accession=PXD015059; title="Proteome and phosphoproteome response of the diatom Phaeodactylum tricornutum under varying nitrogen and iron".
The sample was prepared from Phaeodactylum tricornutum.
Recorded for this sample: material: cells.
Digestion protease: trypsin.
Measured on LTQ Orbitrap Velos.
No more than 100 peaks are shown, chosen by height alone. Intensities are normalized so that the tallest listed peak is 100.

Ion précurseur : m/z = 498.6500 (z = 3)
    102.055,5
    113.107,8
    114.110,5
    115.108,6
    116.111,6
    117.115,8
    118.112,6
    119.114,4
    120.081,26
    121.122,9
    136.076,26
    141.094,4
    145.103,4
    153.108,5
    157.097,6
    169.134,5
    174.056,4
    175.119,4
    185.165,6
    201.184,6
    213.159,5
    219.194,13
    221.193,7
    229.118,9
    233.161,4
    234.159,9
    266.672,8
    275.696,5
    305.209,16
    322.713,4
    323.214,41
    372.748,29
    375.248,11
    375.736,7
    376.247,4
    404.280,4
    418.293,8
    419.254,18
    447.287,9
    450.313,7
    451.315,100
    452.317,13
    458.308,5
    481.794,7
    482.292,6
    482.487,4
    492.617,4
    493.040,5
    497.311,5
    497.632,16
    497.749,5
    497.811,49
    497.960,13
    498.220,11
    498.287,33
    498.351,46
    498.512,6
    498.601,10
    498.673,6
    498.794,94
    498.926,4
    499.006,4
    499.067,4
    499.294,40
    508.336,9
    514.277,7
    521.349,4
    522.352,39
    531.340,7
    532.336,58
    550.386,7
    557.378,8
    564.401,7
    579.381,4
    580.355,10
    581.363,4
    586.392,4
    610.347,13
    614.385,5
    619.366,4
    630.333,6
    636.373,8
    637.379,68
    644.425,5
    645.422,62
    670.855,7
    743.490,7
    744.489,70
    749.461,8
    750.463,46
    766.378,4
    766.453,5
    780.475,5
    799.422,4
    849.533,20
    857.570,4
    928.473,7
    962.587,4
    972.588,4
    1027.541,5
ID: [+304.2054]-NILVIDAK[+304.2054], 90%
Modifications: an iTRAQ 8-plex tag on the N-terminus and an iTRAQ 8-plex tag on K8; Theoretical neutral mass: 1492.9438 Da; Explained intensity: 43%; Source protein: RNA helicase (PTTT1_LOCUS39294, A0A8J9T2F9); Position in protein: 368-375; Species: Phaeodactylum tricornutum
Explained peaks: reporter = 113.107, reporter = 114.110, reporter = 115.108, reporter = 116.111, reporter = 117.115, reporter = 118.112, reporter = 119.114, reporter = 121.122, internal LV-28 = 185.165, internal LV = 213.159, internal ID = 229.118, intact tag = 305.209, y4(2+) = 375.736, b1 = 419.254, y1 = 451.315, y1+i = 452.317, y2 = 522.352, b2 = 532.336, y3-18 = 619.366, y3 = 637.379, b3 = 645.422, b4 = 744.489, y4 = 750.463, y5 = 849.533, b5 = 857.570, b6 = 972.588